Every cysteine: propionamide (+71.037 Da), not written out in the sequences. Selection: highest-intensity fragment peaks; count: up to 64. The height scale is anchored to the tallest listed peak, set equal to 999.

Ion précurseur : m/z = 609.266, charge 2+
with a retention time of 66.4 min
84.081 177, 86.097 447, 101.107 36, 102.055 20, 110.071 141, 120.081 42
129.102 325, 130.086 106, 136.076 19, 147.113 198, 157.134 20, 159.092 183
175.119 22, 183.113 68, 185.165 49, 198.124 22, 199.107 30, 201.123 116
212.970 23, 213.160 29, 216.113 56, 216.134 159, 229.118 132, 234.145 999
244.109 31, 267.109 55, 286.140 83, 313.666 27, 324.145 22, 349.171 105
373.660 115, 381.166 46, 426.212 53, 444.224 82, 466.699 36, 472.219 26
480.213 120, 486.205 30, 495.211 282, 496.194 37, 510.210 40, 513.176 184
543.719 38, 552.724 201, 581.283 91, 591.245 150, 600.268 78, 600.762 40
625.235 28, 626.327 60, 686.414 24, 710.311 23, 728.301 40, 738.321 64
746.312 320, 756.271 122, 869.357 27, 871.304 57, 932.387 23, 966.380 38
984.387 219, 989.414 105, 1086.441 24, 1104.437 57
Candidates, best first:
#1 LDGWHEMDSK (confident, 99%)
Mods: none
Molecular formula: C52H76N14O18S
Monoisotopic mass: 1216.5183 Da
Share of listed intensity explained: 86%
Backbone bonds with an ion: 8 of 9
Precursor neutral mass: 1216.517 Da
Peak annotations: {"immonium K-NH3": 84.081, "immonium L/I": 86.097, "immonium K": 101.107, "immonium E": 102.055, "immonium H": 110.071, "y1-H2O": 129.102, "y1-NH3": 130.086, "y1": 147.113, "immonium W": 159.092, "a2": 201.123, "int(GW-CO)": 216.113, "y2-H2O": 216.134, "b2": 229.118, "y2": 234.145, "int(GW)": 244.109, "int(HE)": 267.109, "b3": 286.140, "int(WH)": 324.145, "y3": 349.171, "y6++": 373.660, "int(GWH)": 381.166, "a4": 444.224, "y7++": 466.699, "b4": 472.219, "y4": 480.213, "y8-H2O++": 486.205, "y8++": 495.211, "int(DGWH)": 496.194, "int(GWHE)": 510.210, "int(HEMD)": 513.176, "y9-H2O++": 543.719, "y9++": 552.724, "y5-H2O": 591.245, "y6-H2O": 728.301, "b6": 738.321, "y6": 746.312, "b7": 869.357, "y7": 932.387, "b8-H2O": 966.380, "b8": 984.387, "y8": 989.414, "y9": 1104.437}

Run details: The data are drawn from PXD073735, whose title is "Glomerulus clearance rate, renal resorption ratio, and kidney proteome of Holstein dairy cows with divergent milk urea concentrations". Sample: Bos taurus. Kidney cortex and medulla powder was lysed, separated by SDS-PAGE, and each lane cut into 10 slices for in-gel trypsin digestion. Peptides were run on EASY-nLC 1200 C18 nanoLC with a Q Exactive HF Orbitrap; slice data merged per animal. Conditions of this sample: strain: German Holstein; material: kidney cortex and medulla; medium: total mixed ration, 15% crude protein. The proteins were cleaved with trypsin. The spectra were recorded on Q Exactive HF.